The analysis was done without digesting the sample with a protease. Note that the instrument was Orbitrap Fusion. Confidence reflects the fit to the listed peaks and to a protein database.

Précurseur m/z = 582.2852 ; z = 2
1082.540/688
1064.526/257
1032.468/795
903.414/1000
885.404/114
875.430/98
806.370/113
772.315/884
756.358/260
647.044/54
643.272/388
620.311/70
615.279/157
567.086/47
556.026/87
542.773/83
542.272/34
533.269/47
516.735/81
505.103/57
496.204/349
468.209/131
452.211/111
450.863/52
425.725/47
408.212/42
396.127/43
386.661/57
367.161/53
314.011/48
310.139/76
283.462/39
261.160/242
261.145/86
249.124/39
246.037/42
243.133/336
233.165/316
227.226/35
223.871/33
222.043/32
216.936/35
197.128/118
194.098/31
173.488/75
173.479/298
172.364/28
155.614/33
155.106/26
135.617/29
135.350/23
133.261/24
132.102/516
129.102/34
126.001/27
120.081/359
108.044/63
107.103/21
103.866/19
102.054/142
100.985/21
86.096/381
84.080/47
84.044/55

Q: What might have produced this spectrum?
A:
1) FIPPDGEFEL | 0.99

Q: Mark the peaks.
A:
m/z 84.044: immonium E-H2O
m/z 86.096: immonium L/I
m/z 102.054: immonium E
m/z 120.081: immonium F
m/z 132.102: y1
m/z 233.165: a2
m/z 243.133: y2-H2O
m/z 261.145: y2
m/z 261.160: b2
m/z 310.139: int(PPD)
m/z 367.161: int(PPDG)
m/z 408.212: y3
m/z 496.204: int(PPDGE)
m/z 643.272: int(PPDGEF)
m/z 756.358: b7
m/z 1032.468: b9

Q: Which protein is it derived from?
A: AP-2 complex subunit mu (AP2M1, Q96CW1), residues 265 to 274; the same sequence is also encoded elsewhere (other genes: 1).

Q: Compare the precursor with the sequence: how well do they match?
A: Compared with the calculated m/z (582.2846), the error amounts to +1.0 ppm.

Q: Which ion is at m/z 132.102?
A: The ion y1 accounts for m/z 132.102: the last residue (L), charge 1+.

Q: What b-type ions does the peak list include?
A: b2, b7 and b9.